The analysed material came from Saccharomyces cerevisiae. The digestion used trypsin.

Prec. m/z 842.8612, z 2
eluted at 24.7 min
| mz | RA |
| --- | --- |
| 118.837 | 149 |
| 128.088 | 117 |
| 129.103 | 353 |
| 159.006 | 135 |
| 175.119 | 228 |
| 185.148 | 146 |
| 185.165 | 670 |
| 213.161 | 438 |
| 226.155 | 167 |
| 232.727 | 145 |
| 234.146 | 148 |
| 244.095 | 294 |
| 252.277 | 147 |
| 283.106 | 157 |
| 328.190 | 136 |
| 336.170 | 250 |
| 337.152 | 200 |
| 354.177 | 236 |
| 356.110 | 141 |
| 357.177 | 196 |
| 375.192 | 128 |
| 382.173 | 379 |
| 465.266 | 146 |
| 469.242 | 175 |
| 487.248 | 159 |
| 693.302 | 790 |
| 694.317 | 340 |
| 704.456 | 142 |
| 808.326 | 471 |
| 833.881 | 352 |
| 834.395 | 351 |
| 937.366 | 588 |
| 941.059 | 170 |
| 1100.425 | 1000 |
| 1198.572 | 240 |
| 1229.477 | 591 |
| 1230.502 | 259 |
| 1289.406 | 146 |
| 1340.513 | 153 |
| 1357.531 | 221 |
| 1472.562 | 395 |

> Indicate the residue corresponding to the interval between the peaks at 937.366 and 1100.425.
The spacing comes out at 163.059. That corresponds to tyrosine (Y), residue mass 163.063.

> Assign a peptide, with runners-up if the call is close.
1. VLDQEYEDGNSMER (secure, 99%)

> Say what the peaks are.
175.119 [y(1)], 693.302 [y(6)], 808.326 [y(7)], 937.366 [y(8)], 1100.425 [y(9)], 1229.477 [y(10)], 1357.531 [y(11)], 1472.562 [y(12)], 213.161 [b(2)], 328.190 [b(3)], 1340.513 [y(11)-NH3], 185.165 [a(2)], 244.095 [DQ internal], 357.177 [LDQ internal]

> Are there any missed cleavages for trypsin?
No.

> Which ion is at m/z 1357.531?
m/z: 1357.531 | Ion: y(11) | Description: the last 11 residues (QEYEDGNSMER), charge 1+